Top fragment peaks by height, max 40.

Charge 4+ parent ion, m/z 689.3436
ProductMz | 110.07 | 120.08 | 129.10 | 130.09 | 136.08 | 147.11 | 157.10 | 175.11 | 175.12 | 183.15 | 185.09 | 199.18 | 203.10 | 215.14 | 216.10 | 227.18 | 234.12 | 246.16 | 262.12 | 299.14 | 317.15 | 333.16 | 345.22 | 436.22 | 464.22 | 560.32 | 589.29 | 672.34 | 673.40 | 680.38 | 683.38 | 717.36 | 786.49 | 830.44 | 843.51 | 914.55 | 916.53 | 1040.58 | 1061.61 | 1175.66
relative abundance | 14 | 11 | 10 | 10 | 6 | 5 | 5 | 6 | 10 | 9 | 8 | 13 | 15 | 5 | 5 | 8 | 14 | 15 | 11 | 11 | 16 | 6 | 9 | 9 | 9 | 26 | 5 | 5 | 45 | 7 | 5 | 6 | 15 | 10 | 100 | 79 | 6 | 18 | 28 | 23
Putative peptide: HLEIFHTEFQNLLDADKNEDLGR [low, 60%]
Observed mass: 2753.345 Da
Ion assignments: y1 +R 175.12, y3 +LG 345.22, y5 +ED 589.29, immonium H 110.07, immonium F 120.08

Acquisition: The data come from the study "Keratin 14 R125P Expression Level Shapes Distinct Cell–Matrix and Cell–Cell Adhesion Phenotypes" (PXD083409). The specimen is from Homo sapiens. The study asks how the expression level of the dominant keratin 14 R125P mutation, which causes epidermolysis bullosa simplex, reshapes the adhesome and matrisome. Integrin adhesion complexes were isolated from isogenic human keratinocyte lines expressing defined ratios of wild-type and mutant K14 and quantified by label-free spectral-count proteomics. Conditions of this sample: material: integrin adhesion complexes from keratinocytes; time: 72 h culture; extract: DTBP-crosslinked integrin adhesion complex isolation, in-gel trypsin digestion. Protease for the digest: trypsin. Which instrument? Q Exactive HF.